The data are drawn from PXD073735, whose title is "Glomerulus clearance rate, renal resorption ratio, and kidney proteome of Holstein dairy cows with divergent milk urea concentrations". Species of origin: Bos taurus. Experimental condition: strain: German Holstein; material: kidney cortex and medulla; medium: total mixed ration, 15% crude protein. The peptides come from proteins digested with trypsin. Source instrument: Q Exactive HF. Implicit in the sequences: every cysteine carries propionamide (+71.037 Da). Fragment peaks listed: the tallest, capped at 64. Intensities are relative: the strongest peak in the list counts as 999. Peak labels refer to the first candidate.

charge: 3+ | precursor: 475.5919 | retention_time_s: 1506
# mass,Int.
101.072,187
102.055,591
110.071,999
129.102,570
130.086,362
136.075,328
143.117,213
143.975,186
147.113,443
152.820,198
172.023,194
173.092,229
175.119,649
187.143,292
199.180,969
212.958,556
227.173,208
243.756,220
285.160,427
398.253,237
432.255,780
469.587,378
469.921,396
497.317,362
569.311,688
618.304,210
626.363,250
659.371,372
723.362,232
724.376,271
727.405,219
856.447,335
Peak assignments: imm H 110.07 | y4 432.26 | y5 569.31 | y1 175.12 | imm E 102.06 | y5^2 285.16 | prec-NH3^3 469.92 | prec-H2O^3 469.59 | b5 497.32 | b8 856.45 | b6 626.36 | b4 398.25 | b7 727.41
ID: RVAAVETEHGSIR
Estimated confidence: 99%
Mods: none; Elemental formula: C59H101N21O20; Monoisotopic mass: 1423.7532 Da; Explained intensity: 50%; Bond coverage: 7 of 12; From protein: Sarcosine dehydrogenase (SARDH, E1BB28); Residues: 252-264; Organism: Bos taurus; Measured neutral mass: 1423.754 Da; Order not shown by the fragments: R1-A4, G10-I12